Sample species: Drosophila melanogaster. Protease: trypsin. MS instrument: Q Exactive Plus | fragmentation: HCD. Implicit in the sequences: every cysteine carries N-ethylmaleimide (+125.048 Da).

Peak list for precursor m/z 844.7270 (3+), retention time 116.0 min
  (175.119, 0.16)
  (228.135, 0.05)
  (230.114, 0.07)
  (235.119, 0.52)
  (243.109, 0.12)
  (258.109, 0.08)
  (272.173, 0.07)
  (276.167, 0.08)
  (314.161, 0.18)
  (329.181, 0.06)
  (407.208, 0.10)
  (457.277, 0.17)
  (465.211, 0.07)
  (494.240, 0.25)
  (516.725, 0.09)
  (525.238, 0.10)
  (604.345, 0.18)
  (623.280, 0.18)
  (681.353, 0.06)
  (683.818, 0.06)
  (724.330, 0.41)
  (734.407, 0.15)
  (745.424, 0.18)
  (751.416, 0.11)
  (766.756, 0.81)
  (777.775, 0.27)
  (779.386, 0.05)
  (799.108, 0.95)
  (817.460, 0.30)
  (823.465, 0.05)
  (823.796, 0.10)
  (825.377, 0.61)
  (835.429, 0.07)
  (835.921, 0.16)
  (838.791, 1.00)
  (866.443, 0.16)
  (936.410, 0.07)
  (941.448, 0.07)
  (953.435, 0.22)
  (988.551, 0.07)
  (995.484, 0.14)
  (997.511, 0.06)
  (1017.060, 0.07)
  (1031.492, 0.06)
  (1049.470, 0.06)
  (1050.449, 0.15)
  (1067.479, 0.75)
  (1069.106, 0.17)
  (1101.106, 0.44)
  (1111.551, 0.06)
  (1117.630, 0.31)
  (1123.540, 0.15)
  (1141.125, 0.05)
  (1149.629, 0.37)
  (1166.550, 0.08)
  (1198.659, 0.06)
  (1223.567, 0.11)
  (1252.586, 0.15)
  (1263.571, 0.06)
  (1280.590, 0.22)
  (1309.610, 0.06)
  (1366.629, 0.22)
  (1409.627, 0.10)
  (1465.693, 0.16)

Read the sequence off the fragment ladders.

Precursor: m/z 844.7270; charge: 3+; neutral mass: 2531.159 Da.

y-ion ladder, read starting at the C-terminus, from H2O plus a proton (19.018):
y1 175.119: +156.101 = R
y2 276.167: +101.048 = T
y3 407.208: +131.041 = M
y4 494.240: +87.032 = S
y5 623.280: +129.040 = E
y6 724.330: +101.050 = T
y7 825.377: +101.047 = T
y8 953.435: +128.058 = Q
y9 1067.479: +114.044 = N
y10 1166.550: +99.071 = V
y11 1223.567: +57.017 = G
y12 1280.590: +57.023 = G
y13 1409.627: +129.037 = E
Final y -> MH+: 1122.54 = an unassigned stretch

Reading the b ions from the N-terminus, with a proton (1.007) as the start:
b(n) 457.277: +456.270 = an unassigned stretch
b(n) 604.345: +147.068 = F
b(n) 751.416: +147.071 = F
b(n) 866.443: +115.027 = D
b(n) 995.484: +129.041 = E
b(n) 1123.540: +128.056 = Q
b(n) 1252.586: +129.046 = E
b(n) 1309.610: +57.024 = G
b(n) 1366.629: +57.019 = G
b(n) 1465.693: +99.064 = V

Putting the steps together: <456.270>FFDEQEGGVNQTTESMTR. This is not a full sequence.

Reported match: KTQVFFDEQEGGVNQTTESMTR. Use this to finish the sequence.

456.270: KTQV, 456.270 by calculation
Total: 2531.160 Da calculated, 2531.159 Da from the precursor.

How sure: 99%
Ion assignments: {"y1+": 175.119, "int. QV": 228.135, "int. TQ": 230.114, "int. NQ": 243.109, "int. EQ": 258.109, "y2+": 276.167, "int. TQV": 329.181, "y3+": 407.208, "b4+": 457.277, "y4+": 494.240, "y9-H2O++": 525.238, "b5+": 604.345, "y5+": 623.280, "b12++": 683.818, "y6+": 724.330, "b6+": 751.416, "y7+": 825.377, "b7+": 866.443, "y8-NH3+": 936.410, "y8+": 953.435, "b8+": 995.484, "y9-H2O+": 1049.470, "y9-NH3+": 1050.449, "y9+": 1067.479, "b9+": 1123.540, "y10+": 1166.550, "y11+": 1223.567, "b10+": 1252.586, "y12-NH3+": 1263.571, "y12+": 1280.590, "b11+": 1309.610, "b12+": 1366.629, "y13+": 1409.627, "b13+": 1465.693}